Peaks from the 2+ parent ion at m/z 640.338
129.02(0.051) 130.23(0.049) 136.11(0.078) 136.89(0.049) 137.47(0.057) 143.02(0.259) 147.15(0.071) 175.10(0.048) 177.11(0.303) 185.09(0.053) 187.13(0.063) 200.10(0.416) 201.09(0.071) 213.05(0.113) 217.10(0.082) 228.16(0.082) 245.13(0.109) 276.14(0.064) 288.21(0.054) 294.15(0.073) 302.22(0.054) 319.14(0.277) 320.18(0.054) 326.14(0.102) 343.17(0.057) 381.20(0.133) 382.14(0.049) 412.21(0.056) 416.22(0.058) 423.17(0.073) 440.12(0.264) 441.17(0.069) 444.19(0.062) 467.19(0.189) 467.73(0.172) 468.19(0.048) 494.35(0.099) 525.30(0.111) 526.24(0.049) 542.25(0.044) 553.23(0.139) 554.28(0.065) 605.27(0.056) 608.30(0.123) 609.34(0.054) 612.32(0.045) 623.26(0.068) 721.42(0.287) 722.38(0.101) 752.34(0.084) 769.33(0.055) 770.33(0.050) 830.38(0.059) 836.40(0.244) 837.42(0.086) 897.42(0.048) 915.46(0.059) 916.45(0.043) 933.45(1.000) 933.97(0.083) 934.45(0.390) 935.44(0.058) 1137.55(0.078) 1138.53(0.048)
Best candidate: AAGFPDLNLSFK [very strong]
Modified residues: none; Calculated mass: 1278.6608 Da; Explained intensity: 53%; Bonds covered: 10 of 11; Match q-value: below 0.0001; Source protein: Methyltransferase type 11 (Tery_4388, Q10WJ7)
Fragment assignments: 147.15 is y1 | 294.15 is y2 | 381.20 is y3 | 494.35 is y4 | 608.30 is y5 | 721.42 is y6 | 836.40 is y7 | 933.45 is y8 | 467.19 is y8^2+ | 1137.55 is y10 | 143.02 is b2 | 200.10 is b3 | 444.19 is b5 | 129.02 is y1-H2O | 276.14 is y2-H2O | 915.46 is y8-H2O | 769.33 is b8-NH3 | 319.14 is a4 | 416.22 is a5 | 382.14 is y3 13C | 609.34 is y5 13C | 722.38 is y6 13C | 837.42 is y7 13C | 1138.53 is y10 13C

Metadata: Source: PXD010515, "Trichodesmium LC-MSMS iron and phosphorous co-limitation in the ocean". Organism of origin: Trichodesmium erythraeum IMS101. For digestion, trypsin was used. Instrument: Orbitrap Fusion. The fragment scans are low resolution (about ±0.5 m/z).